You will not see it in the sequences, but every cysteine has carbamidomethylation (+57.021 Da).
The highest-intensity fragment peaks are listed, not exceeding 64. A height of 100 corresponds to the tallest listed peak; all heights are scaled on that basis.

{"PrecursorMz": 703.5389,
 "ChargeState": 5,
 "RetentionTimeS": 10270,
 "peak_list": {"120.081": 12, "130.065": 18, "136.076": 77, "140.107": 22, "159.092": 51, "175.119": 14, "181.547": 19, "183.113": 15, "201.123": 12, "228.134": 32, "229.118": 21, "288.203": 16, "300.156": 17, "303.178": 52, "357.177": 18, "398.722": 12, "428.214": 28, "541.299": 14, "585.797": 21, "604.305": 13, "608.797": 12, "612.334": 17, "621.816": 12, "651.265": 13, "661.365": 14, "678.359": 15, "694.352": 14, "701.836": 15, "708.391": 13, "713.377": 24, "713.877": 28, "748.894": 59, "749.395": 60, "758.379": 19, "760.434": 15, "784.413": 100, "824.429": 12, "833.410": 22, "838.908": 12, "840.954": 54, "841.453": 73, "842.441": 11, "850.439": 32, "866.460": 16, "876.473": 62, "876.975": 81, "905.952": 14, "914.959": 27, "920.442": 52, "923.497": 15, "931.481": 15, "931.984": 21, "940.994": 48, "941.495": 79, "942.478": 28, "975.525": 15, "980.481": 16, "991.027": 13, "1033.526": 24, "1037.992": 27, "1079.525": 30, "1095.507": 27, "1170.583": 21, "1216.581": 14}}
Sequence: YPIEHGIITNWDDMEK[Propionyl]IWHHTFYNELR
Posterior probability: 90%
PTMs: propionylation on K16 | Molecular formula: C163H229N41O45S | Calculated monoisotopic mass: 3512.6612 Da | Precursor error: -0.9 ppm | Intensity explained: 25% | Neutral mass: 3512.658 Da | Order taken from the database: Y1-I8, T9-W11, H20-F22, Y23-E25
Fragment ions: 175.119 (y1), 288.203 (y2), 694.352 (y5), 1079.525 (y8), 1216.581 (y9), 608.797 (y9++), 701.836 (y10++), 758.379 (y11++), 850.439 (y12++), 914.959 (y13++), 980.481 (y14++), 1037.992 (y15++), 1095.507 (y16++), 923.497 (b8), 905.952 (y13-H2O++), 357.177 (internal-NEL), 120.081 (immonium F), 136.076 (immonium Y), 159.092 (immonium W)

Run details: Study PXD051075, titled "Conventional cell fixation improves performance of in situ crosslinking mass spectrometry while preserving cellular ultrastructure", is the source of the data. The study covers Escherichia coli and Homo sapiens. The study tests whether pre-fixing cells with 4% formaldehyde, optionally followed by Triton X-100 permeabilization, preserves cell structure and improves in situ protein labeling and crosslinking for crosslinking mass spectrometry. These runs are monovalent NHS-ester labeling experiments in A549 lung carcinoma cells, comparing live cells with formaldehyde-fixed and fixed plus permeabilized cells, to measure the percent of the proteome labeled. Experimental condition: strain: A549; material: cells; treatment: 4% formaldehyde fixation; dose: 1 mM labeling reagent; time: 30 min labeling; medium: Ham's F-12K with 10% FBS. Enzyme: trypsin. The peptide ions were fragmented by HCD; the mass spectrometer was Orbitrap Eclipse.